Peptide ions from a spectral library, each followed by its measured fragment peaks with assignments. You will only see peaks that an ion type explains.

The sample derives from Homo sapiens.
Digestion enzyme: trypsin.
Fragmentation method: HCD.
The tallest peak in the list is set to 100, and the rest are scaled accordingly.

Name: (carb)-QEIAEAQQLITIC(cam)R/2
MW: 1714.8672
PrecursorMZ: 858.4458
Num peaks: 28
201.087 6 internal AE
284.087 15 b2-NH3
301.114 82 b2
314.170 5 internal EIA
335.148 47 y2
386.203 16 a3
397.170 11 b3-NH3
414.197 61 b3
443.212 4 internal EIAE
448.233 21 y3
468.208 7 b4-NH3
485.234 39 b4
549.280 100 y4
614.276 24 b5
662.364 33 y5
685.313 16 b6
775.448 26 y6
903.505 29 y7
941.427 11 b8
1014.539 6 y8-NH3
1031.564 40 y8
1054.513 19 b9
1102.601 46 y9
1231.645 44 y10
1285.664 7 y11-NH3
1302.681 61 y11
1415.760 11 y12
1544.809 11 y13
Certainty: 90%

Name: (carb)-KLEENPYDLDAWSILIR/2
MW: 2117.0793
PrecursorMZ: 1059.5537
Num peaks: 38
175.119 15 y1
215.139 4 internal LE-CO
243.134 9 internal LE
244.093 3 internal EN
257.197 3 a2
267.181 7 b2-H2O
268.165 4 b2-NH3
285.192 7 b2
288.203 6 y2
372.176 7 internal LEE
376.150 7 internal PYD
396.223 3 b3-H2O
397.208 8 b3-NH3
401.286 10 y3
414.234 5 b3
486.218 3 internal LEEN
514.370 4 y4
526.250 11 b4-NH3
543.277 7 b4
601.403 13 y5
604.262 5 internal PYDLD
622.282 4 b10-NH3++
640.293 13 b5-NH3
657.323 4 b5
731.389 3 y12++
787.481 10 y6
858.519 43 y7
973.545 20 y8
1051.032 5 p-NH3++
1086.630 28 y9
1201.656 20 y10
1364.720 16 y11
1443.762 5 y12-H2O
1461.772 100 y12
1558.791 5 y13-NH3
1575.815 24 y13
1704.857 14 y14
1833.898 7 y15
Certainty: 99%